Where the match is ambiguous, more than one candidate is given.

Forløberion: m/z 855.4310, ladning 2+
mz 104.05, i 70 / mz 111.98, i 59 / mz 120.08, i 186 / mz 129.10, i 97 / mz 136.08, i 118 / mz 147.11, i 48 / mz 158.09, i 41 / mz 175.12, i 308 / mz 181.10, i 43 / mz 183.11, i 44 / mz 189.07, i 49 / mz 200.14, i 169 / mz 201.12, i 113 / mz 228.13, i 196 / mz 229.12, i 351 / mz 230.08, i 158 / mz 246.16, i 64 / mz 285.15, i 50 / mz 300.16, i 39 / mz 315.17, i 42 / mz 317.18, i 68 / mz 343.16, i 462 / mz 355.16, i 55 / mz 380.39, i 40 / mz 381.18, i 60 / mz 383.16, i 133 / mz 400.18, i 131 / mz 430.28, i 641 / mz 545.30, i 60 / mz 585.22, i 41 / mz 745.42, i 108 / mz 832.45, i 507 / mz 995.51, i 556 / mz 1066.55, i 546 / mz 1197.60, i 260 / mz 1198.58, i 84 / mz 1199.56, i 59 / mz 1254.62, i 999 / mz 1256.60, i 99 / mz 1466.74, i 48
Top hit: IDNLGMAYSSIDALAR
Confidence: confident, 99%
Runners-up: none
Modified residues: none | Theoretical neutral mass: 1708.8454 Da | Error: +1.2 ppm | Matched intensity: 84% | Bonds covered: 12 of 15 | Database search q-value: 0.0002 | Source protein: M18 family aminopeptidase (TPE_0818, S6A870) | Residues: 236-251 | Measured neutral mass: 1708.847 Da | Stretches of unproven order: I1-D2, S10-I11, A13-L14
Peaks accounted for: 104.05 -> immonium M | 136.08 -> immonium Y | 158.09 -> y1-NH3 | 175.12 -> y1 | 189.07 -> internal GM | 200.14 -> internal NL-CO | 201.12 -> a2 | 228.13 -> internal NL | 229.12 -> b2 | 230.08 -> internal DN | 246.16 -> y2 | 285.15 -> internal NLG | 300.16 -> internal IDA | 315.17 -> a3 | 343.16 -> b3 | 400.18 -> internal DNLG | 430.28 -> y4 | 545.30 -> y5 | 745.42 -> y7 | 832.45 -> y8 | 995.51 -> y9 | 1066.55 -> y10 | 1197.60 -> y11 | 1254.62 -> y12

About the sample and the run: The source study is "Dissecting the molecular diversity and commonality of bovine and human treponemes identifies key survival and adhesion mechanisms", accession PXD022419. Sample conditions: organism: Treponema pedis; material: cell pellet. Proteins were proteolysed with trypsin. Spectrometer: Q Exactive.